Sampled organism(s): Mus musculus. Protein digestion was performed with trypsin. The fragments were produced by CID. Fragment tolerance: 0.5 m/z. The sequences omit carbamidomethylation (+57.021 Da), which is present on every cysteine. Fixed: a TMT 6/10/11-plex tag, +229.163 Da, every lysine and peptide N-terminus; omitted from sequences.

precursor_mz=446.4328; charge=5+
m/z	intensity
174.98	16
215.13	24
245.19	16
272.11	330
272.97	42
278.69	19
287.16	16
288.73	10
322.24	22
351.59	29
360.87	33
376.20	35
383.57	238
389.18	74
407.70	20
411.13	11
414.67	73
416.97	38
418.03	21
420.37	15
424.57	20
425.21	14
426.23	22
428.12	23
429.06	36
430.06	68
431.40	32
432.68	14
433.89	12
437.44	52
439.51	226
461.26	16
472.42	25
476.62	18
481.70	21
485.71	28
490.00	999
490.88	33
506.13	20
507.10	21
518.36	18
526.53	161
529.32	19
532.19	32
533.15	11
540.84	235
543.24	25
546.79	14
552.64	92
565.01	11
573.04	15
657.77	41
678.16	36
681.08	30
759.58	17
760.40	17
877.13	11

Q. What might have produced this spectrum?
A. YIHWNHPVLEHWDPR
Probability correct: 0.95

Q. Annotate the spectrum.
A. 272.11 is y2; 322.24 is b3 2+; 383.57 is y9 3+; 472.42 is b5 2+; 526.53 is y8 2+; 540.84 is b6 2+; 552.64 is b11 3+

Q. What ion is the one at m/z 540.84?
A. For m/z 540.84, the assignment is b6 2+: the first 6 residues (YIHWNH), charge 2+.

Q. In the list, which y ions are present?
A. y2, y8 and y9.